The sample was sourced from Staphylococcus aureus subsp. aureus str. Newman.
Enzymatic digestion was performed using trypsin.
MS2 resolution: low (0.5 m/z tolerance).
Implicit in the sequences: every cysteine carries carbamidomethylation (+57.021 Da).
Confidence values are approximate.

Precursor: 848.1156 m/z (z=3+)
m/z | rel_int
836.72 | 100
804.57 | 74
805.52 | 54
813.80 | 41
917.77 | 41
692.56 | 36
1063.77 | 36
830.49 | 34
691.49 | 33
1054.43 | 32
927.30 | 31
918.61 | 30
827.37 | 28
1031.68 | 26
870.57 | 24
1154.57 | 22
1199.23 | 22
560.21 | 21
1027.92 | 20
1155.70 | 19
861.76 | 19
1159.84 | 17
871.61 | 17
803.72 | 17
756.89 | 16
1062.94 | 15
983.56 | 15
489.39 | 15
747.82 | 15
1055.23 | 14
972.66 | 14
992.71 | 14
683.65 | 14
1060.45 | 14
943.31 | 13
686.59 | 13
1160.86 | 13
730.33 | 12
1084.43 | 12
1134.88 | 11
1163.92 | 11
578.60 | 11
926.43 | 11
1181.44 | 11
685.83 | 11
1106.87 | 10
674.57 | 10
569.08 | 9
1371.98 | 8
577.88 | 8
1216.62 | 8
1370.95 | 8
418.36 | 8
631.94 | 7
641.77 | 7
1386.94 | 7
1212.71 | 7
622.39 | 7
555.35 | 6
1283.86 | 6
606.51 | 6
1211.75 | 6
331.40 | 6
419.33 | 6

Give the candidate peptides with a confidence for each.
GTSIHLDFPSVGATQNIIMAASLAK
Match confidence: 99%
Alternative assignments: n/a

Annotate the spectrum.
331.40 -> y(3), 418.36 -> y(4), 489.39 -> y(5), 560.21 -> y(6), 577.88 -> b(11)++, 606.51 -> b(12)++, 641.77 -> b(13)++, 683.65 -> b(14)-H2O++, 691.49 -> y(7), 692.56 -> b(14)++, 804.57 -> y(8), 813.80 -> b(16)++, 836.72 -> y(17)++, 917.77 -> y(9), 918.61 -> y(9) iso1, 926.43 -> b(18)++, 1027.92 -> b(20)++, 1031.68 -> y(10), 1062.94 -> b(21)++, 1106.87 -> b(22)++, 1159.84 -> y(11), 1160.86 -> y(11) iso1, 1211.75 -> b(12), 1370.95 -> y(14)-H2O

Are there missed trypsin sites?
No missed sites.

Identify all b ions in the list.
b11, b12, b13, b14, b16, b18, b20, b21 and b22.

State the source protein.
UDP-N-acetylglucosamine 1-carboxyvinyltransferase 1 (murA1, Q931H5), residues 157 to 181.

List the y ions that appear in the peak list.
y3, y4, y5, y6, y7, y8, y9, y10, y11 and y17.